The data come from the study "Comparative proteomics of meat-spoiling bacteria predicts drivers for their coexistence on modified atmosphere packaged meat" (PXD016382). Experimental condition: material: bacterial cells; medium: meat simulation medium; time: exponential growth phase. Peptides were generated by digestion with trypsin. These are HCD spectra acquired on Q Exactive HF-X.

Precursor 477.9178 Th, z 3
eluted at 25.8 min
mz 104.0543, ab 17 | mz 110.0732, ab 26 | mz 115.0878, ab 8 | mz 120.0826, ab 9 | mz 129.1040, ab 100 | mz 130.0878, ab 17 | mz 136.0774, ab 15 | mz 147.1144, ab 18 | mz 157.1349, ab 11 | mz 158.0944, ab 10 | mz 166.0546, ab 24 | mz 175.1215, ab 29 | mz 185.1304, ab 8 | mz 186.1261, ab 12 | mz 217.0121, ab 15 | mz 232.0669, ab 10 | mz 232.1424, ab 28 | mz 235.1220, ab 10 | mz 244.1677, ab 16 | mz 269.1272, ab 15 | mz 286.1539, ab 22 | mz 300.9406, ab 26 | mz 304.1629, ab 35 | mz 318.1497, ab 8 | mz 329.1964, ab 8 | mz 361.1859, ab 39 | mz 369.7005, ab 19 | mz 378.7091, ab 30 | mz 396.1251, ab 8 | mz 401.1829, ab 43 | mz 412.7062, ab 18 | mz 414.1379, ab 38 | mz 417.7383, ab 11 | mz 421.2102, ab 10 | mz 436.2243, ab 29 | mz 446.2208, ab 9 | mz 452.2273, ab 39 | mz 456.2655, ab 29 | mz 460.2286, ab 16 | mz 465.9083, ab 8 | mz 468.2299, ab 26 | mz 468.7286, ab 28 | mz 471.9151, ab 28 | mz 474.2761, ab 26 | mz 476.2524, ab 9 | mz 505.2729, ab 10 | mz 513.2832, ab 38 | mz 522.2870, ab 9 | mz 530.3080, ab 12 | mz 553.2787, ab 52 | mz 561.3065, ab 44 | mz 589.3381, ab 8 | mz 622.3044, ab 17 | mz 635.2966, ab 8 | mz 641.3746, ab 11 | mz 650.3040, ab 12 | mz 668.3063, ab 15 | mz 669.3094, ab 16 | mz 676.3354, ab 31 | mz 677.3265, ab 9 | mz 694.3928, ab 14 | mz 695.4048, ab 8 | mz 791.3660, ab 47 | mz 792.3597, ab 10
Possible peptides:
1. RLGEGKDDSIEGR | 0.99
Mods: none
Chemical formula: C57H98N20O23
Intensity explained: 34%
Bond coverage: 9 of 12
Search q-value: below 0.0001
Precursor neutral mass: 1430.732 Da
Order not fixed by the main ion series: R1-E4
Fragment annotation: y(1) 175.1215 | y(2) 232.1424 | y(3) 361.1859 | y(4) 474.2761 | y(5) 561.3065 | y(6) 676.3354 | y(7) 791.3660 | y(8)++ 460.2286 | b(4) 456.2655 | b(5) 513.2832 | b(6) 641.3746 | b(7)++ 378.7091 | b(8)++ 436.2243 | y(1)-NH3 158.0944 | b(7)-H2O++ 369.7005 | precursor-H2O+++ 471.9151